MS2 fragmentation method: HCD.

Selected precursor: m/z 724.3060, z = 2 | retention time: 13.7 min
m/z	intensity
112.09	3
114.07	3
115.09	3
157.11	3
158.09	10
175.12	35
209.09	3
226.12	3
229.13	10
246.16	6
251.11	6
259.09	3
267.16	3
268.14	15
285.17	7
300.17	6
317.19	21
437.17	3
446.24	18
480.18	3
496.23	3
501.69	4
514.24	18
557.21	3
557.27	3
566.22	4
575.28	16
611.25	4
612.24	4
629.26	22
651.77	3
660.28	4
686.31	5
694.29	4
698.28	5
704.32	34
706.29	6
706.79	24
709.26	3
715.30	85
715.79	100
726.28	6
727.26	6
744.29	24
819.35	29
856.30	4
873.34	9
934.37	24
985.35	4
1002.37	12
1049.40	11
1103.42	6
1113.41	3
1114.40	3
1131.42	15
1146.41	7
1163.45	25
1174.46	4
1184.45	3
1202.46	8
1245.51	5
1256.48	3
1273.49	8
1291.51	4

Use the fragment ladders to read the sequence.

Neutral mass 1446.597 Da (precursor m/z 724.3060, 2+).

y-ion series, C-terminus onward, starting at 19.018 (water plus a proton):
y1 175.12: +156.10 = R
y2 246.16: +71.04 = A
y3 317.19: +71.03 = A
y4 446.24: +129.05 = E
y5 575.28: +129.04 = E
y6 704.32: +129.04 = E
y7 819.35: +115.03 = D
y8 934.37: +115.02 = D
y9 1049.40: +115.03 = D
y10 1163.45: +114.05 = N
Step from the final y ion to the whole peptide (MH+): 284.15 = a gap consistent with Q + R

The b series is read from the N-terminus and starts from a proton (1.007):
b2 285.17: +284.16 = a gap consistent with Q + R
b4 514.24: +229.07 = a gap consistent with D + N
b5 629.26: +115.02 = D
b6 744.29: +115.03 = D
b7 873.34: +129.05 = E
b8 1002.37: +129.03 = E
b9 1131.42: +129.05 = E
b10 1202.46: +71.04 = A
b11 1273.49: +71.03 = A
MH+ minus water minus the last b ion: 156.10 = R

Sequence with mass gaps: [gap 284.16]NDDDEEEAAR.

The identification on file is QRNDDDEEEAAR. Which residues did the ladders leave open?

284.16: QR, 284.160 by calculation
The whole peptide comes to 1446.597 Da, against 1446.597 measured.

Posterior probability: 99%
Fragment assignments:
- immonium R-17, 112.09
- y1-18, 157.11
- y1-17, 158.09
- y1, 175.12
- y2-17, 229.13
- y2, 246.16
- int(EE), 259.09
- b2-18, 267.16
- b2-17, 268.14
- b2, 285.17
- y3-17, 300.17
- y3, 317.19
- b7(2+), 437.17
- y4, 446.24
- b4-18, 496.23
- b8(2+), 501.69
- b4, 514.24
- b9-18(2+), 557.21
- b9(2+), 566.22
- y5, 575.28
- b5-18, 611.25
- b5-17, 612.24
- b5, 629.26
- y11-17(2+), 651.77
- y11(2+), 660.28
- y6-18, 686.31
- y6, 704.32
- parent-18(2+), 715.30
- parent-17(2+), 715.79
- b6-18, 726.28
- b6-17, 727.26
- b6, 744.29
- y7, 819.35
- b7-17, 856.30
- b7, 873.34
- y8, 934.37
- b8-17, 985.35
- b8, 1002.37
- y9, 1049.40
- a9, 1103.42
- b9-18, 1113.41
- b9-17, 1114.40
- b9, 1131.42
- y10-17, 1146.41
- y10, 1163.45
- a10, 1174.46
- b10-18, 1184.45
- b10, 1202.46
- b11-17, 1256.48
- b11, 1273.49